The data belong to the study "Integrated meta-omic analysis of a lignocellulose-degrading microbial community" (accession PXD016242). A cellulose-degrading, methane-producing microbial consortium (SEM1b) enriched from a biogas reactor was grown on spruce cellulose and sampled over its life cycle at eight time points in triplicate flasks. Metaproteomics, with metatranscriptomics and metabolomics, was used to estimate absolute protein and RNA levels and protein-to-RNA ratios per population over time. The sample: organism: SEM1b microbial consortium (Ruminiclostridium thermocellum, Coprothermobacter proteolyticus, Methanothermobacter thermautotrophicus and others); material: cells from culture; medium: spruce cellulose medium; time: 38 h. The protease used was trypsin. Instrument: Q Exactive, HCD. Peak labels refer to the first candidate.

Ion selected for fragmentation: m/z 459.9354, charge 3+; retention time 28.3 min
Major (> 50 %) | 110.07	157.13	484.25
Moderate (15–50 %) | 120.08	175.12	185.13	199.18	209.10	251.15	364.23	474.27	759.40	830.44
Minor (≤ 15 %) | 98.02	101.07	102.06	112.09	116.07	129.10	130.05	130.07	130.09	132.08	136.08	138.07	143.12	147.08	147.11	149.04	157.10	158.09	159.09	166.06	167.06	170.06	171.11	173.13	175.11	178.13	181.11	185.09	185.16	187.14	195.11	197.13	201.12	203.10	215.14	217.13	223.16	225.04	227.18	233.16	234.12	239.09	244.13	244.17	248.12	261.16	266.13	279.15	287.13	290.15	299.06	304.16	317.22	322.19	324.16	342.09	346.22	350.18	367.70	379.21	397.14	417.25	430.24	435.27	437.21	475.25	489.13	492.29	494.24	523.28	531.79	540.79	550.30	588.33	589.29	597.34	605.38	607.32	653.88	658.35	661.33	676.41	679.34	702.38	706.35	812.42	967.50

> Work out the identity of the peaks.
imm. E: 102.06
imm. H: 110.07
imm. R-NH3: 112.09
int. GL-CO: 143.12
a2: 157.13
y1-NH3: 158.09
int. GL: 171.11
y1: 175.12
int. HA-CO: 181.11
b2: 185.13
int. LI-CO: 199.18
int. HA: 209.10
int. LH-CO: 223.16
int. LI: 227.18
int. LH: 251.15
int. HAG: 266.13
y2-NH3: 287.13
y2: 304.16
int. LHA: 322.19
int. ILH: 364.23
int. LHAG: 379.21
y3: 417.25
int. ILHA: 435.27
y4: 474.27
y9-H2O++: 475.25
y9++: 484.25
y10-H2O++: 531.79
y10++: 540.79
y11-H2O++: 588.33
y5: 589.29
y11++: 597.34
y12++: 653.88
b7: 676.41
y6: 702.38
y7: 759.40
y8-H2O: 812.42
y8: 830.44
y9: 967.50

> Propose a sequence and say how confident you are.
#1 ALILHAGLDGIER (confidence 0.99)

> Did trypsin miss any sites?
Missed sites: 0.

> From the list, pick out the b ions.
b2 and b7.

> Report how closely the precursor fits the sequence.
m/z calculated: 459.9331. Resulting error: +4.9 ppm.